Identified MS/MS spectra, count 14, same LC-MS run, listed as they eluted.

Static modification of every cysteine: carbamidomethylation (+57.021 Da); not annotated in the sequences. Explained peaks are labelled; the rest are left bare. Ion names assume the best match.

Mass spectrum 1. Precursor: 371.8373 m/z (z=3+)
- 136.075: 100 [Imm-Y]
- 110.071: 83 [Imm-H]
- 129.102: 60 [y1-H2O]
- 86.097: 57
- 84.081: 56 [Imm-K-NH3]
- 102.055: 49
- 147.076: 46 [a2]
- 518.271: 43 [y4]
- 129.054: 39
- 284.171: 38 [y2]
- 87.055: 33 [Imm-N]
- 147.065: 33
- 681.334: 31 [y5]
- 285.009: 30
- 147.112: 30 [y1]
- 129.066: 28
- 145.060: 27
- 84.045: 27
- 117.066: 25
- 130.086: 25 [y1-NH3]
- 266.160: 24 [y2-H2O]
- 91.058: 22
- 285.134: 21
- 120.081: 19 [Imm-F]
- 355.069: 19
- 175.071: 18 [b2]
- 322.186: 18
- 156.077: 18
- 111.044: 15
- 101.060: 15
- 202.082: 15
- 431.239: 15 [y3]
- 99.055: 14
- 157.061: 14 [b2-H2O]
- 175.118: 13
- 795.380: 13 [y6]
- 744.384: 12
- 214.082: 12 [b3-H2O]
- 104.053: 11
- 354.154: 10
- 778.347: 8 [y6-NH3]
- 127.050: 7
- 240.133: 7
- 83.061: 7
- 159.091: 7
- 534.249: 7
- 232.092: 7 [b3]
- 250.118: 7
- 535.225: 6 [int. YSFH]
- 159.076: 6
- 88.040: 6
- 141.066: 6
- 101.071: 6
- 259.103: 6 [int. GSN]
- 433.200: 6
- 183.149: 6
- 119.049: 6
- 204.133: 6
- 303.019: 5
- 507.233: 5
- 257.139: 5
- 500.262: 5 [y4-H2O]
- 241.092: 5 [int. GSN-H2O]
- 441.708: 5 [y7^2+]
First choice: SSGSNYSFHK - confident, 99%
Molecular formula: C48H68N14O17; Calculated mass: 1112.4887 Da; Share of listed intensity explained: 53%

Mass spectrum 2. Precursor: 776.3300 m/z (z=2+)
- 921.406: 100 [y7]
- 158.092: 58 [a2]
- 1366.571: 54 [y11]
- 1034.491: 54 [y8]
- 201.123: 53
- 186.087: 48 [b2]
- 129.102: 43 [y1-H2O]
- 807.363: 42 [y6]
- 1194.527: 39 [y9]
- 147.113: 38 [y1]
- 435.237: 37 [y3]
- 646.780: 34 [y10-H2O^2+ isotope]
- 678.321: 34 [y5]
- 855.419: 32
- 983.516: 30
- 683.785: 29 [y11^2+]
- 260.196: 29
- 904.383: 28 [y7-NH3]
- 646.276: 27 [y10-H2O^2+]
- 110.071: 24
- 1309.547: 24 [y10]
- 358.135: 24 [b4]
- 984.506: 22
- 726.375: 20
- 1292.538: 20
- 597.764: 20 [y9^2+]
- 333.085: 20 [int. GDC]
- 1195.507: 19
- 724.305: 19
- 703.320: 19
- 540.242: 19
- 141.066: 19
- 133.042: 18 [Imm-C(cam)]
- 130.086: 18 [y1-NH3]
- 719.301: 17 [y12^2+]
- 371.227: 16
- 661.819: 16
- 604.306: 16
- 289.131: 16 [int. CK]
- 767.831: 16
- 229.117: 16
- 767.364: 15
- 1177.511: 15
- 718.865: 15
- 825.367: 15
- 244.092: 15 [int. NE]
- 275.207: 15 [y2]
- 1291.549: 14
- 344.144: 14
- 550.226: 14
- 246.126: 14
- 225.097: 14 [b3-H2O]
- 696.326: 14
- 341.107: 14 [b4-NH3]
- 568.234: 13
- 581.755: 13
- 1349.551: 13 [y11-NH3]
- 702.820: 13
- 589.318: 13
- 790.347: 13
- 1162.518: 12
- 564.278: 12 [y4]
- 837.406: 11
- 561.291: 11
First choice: NAGDCLNENECKK - confident, 99%
Molecular formula: C59H98N20O25S2; Calculated mass: 1550.6453 Da; Share of listed intensity explained: 59%

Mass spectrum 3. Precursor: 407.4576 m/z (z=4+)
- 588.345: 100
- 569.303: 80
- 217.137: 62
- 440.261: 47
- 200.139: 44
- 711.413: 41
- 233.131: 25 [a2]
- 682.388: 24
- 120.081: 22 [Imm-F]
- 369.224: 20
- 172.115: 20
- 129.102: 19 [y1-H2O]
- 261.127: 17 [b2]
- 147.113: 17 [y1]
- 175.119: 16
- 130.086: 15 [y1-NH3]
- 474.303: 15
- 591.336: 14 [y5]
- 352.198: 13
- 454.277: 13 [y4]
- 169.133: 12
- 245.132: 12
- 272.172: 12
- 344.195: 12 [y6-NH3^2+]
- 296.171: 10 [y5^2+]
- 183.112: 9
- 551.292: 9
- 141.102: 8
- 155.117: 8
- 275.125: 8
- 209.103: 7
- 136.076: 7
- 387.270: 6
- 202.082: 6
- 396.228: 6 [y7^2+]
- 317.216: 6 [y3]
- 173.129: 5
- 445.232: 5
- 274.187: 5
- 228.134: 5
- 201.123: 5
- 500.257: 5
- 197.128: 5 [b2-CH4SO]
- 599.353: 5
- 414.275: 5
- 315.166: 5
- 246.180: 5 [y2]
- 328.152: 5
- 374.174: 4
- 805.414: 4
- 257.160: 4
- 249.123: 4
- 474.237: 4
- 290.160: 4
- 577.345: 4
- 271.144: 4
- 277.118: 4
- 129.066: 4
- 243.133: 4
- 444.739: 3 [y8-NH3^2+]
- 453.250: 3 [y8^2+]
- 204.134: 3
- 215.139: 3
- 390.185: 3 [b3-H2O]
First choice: M[+15.9949]IFEGQNSIHHAVK - confident, 99%
Molecular formula: C71H111N21O21S; Calculated mass: 1625.7984 Da; Share of listed intensity explained: 22%

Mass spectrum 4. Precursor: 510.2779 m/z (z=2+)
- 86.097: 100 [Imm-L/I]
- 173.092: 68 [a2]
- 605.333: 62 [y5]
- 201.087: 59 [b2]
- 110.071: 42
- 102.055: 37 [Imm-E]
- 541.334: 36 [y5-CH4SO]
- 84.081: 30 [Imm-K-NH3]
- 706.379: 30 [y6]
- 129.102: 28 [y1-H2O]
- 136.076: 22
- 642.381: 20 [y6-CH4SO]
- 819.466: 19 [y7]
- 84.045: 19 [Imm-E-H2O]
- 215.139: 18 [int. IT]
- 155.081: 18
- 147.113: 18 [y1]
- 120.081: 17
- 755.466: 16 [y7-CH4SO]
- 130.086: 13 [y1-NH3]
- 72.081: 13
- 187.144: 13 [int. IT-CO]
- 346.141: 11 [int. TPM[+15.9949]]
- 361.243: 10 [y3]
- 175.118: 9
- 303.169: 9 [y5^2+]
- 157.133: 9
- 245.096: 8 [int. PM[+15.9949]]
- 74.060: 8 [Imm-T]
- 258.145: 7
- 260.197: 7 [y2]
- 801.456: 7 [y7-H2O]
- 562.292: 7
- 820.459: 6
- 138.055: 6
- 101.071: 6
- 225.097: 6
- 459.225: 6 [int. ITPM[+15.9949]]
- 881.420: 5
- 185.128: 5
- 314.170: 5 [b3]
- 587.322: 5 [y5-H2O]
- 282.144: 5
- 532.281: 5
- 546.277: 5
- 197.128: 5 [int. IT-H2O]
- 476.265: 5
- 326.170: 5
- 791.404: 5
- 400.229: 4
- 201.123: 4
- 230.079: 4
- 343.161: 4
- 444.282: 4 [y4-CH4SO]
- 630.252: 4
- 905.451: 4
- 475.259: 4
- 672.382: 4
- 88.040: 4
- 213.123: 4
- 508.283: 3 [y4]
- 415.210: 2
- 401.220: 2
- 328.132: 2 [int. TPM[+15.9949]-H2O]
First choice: AEITPM[+15.9949]TLK - confident, 99%
Molecular formula: C44H78N10O15S; Calculated mass: 1018.5369 Da; Share of listed intensity explained: 73%

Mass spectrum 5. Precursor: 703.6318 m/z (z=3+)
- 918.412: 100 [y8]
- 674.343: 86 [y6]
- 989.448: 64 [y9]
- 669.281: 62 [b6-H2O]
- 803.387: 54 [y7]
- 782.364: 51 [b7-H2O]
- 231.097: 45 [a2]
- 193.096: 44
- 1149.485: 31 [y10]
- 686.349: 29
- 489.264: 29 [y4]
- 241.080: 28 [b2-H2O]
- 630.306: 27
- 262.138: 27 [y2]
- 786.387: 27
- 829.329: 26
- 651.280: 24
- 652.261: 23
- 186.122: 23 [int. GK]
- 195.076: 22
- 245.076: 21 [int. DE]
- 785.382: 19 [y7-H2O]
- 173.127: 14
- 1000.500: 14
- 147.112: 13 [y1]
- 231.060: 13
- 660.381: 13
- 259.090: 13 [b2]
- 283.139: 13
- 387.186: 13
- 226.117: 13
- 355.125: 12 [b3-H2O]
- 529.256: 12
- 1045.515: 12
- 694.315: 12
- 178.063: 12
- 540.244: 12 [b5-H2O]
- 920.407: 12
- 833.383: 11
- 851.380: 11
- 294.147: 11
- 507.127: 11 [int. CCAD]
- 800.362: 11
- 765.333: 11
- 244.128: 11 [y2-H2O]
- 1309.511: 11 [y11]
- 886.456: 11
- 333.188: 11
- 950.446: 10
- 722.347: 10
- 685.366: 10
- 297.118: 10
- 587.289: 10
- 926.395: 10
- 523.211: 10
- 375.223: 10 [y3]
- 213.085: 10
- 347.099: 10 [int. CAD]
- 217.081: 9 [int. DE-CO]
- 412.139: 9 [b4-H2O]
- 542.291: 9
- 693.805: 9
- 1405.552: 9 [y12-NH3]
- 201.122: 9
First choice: EENGKEICCADEGQNLDK - confident, 99%
Molecular formula: C82H133N25O36S2; Calculated mass: 2107.8786 Da; Share of listed intensity explained: 58%

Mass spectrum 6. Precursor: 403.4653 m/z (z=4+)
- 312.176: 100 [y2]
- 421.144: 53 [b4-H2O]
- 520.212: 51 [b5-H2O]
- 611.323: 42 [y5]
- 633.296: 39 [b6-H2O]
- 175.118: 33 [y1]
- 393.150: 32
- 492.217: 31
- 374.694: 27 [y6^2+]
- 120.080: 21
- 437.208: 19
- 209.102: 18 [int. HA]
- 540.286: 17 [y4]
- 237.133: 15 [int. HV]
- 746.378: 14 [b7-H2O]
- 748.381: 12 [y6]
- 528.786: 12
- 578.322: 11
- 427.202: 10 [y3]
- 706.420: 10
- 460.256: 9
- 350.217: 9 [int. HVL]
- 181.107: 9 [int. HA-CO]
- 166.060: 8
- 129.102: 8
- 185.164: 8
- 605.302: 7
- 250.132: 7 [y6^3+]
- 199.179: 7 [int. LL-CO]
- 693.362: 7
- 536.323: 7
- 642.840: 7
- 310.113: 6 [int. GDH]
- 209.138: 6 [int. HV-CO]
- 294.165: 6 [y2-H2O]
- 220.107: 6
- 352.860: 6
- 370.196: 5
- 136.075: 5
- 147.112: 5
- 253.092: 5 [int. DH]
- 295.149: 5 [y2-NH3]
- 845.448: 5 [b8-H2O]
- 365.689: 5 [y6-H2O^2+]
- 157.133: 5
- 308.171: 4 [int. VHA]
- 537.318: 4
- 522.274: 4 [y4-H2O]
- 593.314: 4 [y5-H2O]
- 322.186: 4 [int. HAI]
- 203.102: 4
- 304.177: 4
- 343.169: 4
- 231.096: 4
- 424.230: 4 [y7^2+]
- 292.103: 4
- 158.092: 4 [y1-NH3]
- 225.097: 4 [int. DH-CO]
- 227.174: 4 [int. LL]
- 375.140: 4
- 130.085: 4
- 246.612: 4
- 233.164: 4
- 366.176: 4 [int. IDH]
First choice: EGDHVLLVHAIDHR - confident, 99%
Molecular formula: C70H111N23O21; Calculated mass: 1609.8325 Da; Share of listed intensity explained: 67%

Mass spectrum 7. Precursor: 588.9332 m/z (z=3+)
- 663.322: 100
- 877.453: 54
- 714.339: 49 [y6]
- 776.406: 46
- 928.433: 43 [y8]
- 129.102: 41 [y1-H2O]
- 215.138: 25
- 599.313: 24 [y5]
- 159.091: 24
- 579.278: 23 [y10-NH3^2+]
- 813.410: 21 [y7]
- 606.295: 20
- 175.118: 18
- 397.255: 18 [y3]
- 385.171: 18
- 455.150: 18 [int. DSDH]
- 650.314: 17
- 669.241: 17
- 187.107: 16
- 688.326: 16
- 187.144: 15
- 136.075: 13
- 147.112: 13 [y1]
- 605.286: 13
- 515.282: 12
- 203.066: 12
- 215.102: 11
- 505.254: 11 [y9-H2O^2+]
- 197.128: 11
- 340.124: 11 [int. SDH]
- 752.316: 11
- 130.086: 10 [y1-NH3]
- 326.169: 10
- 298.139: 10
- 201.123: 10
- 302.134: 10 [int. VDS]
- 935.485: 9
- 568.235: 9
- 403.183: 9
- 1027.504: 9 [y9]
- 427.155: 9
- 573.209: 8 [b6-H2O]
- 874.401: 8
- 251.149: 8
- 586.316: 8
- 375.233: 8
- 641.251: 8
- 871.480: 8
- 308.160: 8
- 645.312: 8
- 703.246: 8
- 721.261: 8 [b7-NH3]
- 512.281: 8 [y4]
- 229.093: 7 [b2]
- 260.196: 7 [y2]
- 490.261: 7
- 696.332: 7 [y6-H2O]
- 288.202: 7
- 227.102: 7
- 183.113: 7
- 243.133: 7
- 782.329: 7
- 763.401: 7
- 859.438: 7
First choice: NNM[+15.9949]GGTFVDVDSDHIK - confident, 99%
Molecular formula: C73H113N21O28S; Calculated mass: 1763.7785 Da; Share of listed intensity explained: 34%

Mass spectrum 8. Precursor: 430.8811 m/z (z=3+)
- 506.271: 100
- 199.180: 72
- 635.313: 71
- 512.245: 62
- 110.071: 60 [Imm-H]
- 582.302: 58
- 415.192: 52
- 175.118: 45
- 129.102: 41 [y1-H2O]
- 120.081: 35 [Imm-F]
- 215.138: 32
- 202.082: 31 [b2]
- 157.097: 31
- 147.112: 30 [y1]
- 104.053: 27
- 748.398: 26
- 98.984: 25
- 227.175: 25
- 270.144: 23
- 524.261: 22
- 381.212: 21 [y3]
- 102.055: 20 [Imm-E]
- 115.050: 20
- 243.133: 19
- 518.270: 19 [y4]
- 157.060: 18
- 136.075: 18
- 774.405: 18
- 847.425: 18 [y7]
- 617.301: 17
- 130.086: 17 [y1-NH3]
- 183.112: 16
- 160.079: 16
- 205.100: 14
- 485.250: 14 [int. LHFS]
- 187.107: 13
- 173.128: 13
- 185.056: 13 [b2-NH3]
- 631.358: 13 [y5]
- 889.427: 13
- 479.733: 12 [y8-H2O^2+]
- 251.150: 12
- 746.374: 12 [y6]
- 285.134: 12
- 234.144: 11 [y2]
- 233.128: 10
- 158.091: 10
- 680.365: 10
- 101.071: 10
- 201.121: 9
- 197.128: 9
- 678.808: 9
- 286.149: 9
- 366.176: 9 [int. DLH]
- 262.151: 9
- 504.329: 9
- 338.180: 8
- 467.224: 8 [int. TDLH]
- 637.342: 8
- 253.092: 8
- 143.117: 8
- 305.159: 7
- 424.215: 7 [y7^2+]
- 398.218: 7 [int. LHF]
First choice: SNLETDLHFSK - confident, 99%
Molecular formula: C56H87N15O20; Calculated mass: 1289.6252 Da; Share of listed intensity explained: 28%

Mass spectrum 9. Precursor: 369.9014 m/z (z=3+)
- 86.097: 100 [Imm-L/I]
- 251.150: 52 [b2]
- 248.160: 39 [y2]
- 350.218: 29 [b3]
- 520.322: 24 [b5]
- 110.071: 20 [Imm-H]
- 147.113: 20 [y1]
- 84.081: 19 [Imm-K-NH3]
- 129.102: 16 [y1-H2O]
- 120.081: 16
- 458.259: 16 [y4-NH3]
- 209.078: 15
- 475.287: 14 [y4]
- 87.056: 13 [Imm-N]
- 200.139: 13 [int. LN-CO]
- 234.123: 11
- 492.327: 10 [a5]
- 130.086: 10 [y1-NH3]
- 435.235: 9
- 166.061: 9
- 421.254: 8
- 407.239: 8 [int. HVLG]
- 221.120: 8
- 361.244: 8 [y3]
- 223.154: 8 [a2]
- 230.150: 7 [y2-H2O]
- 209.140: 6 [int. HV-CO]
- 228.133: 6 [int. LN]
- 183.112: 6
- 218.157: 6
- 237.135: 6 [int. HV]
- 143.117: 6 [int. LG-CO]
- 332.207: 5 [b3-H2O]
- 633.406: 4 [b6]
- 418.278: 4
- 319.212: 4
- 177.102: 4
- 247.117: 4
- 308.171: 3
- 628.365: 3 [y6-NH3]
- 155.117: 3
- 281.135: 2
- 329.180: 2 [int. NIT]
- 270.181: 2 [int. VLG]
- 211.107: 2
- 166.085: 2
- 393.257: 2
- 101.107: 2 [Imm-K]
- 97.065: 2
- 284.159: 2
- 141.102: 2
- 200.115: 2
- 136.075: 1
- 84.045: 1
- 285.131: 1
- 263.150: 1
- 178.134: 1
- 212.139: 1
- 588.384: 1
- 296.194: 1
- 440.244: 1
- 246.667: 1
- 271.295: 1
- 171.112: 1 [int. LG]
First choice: LHVLGLNITK - confident, 99%
Molecular formula: C51H90N14O13; Calculated mass: 1106.6812 Da; Share of listed intensity explained: 77%

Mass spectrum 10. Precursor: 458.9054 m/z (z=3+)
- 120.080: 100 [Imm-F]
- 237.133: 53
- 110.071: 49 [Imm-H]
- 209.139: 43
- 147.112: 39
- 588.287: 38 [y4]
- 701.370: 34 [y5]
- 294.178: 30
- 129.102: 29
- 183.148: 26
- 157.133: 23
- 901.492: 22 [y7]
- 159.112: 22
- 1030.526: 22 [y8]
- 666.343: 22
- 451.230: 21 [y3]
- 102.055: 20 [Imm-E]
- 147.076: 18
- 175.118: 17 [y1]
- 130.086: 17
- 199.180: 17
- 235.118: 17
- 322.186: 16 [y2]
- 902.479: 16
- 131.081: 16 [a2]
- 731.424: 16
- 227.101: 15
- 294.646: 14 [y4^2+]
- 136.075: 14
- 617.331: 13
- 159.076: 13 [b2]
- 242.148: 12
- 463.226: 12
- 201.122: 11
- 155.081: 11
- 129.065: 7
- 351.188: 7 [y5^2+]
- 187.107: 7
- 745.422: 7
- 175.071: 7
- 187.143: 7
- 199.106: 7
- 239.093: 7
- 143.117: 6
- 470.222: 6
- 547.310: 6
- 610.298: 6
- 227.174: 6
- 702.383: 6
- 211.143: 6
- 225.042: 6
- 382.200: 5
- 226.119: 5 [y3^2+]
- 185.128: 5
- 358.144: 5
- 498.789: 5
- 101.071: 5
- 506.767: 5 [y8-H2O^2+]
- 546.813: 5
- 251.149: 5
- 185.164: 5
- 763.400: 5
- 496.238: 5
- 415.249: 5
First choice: TGSVESILHEFR - confident, 99%
Molecular formula: C60H95N17O20; Calculated mass: 1373.6939 Da; Share of listed intensity explained: 39%

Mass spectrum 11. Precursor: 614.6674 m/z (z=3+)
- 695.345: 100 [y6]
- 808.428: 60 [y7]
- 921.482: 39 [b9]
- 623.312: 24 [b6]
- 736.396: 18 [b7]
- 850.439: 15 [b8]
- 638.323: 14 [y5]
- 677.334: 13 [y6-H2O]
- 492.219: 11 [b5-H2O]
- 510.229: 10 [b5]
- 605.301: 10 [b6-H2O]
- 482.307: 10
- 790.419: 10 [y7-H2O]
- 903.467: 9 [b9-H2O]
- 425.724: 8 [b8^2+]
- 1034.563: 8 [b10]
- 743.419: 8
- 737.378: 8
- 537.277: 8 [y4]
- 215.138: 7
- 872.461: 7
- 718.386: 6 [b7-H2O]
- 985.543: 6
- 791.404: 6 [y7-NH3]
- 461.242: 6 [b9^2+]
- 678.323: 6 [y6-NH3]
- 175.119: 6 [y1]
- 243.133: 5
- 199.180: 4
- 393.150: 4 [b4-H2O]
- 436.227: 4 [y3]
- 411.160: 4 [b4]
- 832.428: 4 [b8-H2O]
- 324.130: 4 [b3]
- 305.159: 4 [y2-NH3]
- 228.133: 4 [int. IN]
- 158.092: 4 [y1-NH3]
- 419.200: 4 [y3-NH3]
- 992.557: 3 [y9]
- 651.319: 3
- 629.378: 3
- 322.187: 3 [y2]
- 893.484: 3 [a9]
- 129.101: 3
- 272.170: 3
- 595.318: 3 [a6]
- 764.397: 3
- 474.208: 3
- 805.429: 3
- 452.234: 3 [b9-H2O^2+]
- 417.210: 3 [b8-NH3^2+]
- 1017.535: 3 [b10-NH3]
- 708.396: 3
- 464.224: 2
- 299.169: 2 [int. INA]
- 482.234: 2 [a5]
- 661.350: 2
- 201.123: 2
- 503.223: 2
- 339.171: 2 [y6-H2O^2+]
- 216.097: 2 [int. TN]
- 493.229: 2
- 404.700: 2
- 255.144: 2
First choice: EGHSVLINALIGTTNFR - confident, 99%
Molecular formula: C81H132N24O25; Calculated mass: 1840.9795 Da; Share of listed intensity explained: 83%

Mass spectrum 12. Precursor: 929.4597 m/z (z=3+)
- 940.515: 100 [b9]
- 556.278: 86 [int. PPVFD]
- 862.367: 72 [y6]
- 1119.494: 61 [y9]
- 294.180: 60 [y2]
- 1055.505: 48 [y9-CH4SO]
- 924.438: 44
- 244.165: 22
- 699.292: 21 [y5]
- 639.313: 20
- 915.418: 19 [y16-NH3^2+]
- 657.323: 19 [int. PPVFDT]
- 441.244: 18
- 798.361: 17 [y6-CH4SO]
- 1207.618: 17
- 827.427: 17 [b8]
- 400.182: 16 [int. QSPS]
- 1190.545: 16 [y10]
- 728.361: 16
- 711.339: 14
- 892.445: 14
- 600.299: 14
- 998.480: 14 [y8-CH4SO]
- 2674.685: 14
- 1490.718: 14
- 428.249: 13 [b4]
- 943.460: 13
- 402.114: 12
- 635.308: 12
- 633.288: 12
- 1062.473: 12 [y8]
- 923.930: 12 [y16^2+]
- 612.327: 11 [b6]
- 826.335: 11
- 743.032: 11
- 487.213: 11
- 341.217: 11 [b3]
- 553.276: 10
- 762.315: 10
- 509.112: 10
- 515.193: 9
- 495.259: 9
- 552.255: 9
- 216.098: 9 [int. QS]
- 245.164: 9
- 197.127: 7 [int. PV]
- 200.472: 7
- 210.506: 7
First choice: VLQSPSSQLPPVFDTAGSLYM[+15.9949]EEFK - fairly confident, 90%
Molecular formula: C126H192N28O41S; Calculated mass: 2785.3520 Da; Share of listed intensity explained: 63%

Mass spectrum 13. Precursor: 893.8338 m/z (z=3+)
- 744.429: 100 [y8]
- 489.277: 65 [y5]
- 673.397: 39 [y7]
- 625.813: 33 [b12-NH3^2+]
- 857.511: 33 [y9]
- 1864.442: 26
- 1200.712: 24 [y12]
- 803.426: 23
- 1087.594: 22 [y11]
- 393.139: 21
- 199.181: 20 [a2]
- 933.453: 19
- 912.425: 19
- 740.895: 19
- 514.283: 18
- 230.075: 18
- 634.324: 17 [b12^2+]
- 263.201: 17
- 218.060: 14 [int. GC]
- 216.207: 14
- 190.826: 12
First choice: IIGCTHITAQTAVLIETLAALGASVR - fairly confident, 90%
Molecular formula: C117H203N33O36S; Calculated mass: 2678.4789 Da; Share of listed intensity explained: 64%

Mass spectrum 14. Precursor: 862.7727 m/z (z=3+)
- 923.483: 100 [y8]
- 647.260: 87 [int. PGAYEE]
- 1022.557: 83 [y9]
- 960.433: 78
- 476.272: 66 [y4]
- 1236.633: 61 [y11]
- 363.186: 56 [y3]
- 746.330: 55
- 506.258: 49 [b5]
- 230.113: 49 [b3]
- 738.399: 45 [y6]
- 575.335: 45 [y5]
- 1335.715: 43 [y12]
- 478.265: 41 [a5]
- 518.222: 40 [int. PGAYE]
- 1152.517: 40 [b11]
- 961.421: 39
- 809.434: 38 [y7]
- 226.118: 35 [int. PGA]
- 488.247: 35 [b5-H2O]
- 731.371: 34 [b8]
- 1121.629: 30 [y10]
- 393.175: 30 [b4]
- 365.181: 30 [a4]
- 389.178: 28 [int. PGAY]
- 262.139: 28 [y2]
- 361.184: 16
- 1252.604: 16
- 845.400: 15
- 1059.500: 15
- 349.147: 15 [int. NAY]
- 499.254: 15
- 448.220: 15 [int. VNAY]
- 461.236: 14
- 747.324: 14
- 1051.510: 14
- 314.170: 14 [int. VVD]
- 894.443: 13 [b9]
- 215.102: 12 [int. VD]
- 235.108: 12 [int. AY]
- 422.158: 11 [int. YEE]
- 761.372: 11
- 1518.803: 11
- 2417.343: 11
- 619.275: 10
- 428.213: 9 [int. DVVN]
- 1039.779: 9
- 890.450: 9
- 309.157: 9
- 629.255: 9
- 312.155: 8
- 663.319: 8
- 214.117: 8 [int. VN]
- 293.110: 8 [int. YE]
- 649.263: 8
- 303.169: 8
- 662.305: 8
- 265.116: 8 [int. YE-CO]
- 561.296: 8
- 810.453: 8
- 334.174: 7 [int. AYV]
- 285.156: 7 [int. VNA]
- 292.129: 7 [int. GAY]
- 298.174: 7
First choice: TGAYLPGAYEEVVDVVNAYVLTDK - confident, 99%
Molecular formula: C118H180N26O39; Calculated mass: 2585.2901 Da; Share of listed intensity explained: 74%

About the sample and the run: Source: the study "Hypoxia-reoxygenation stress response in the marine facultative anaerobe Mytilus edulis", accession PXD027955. Source organism: Mytilus edulis. Sample details: material: digestive gland mitochondria; extract: phosphoprotein enrichment; treatment: hypoxia-reoxygenation (10 min anoxia, 15 min reoxygenation). Cleaved with trypsin. Note that the instrument was Q Exactive.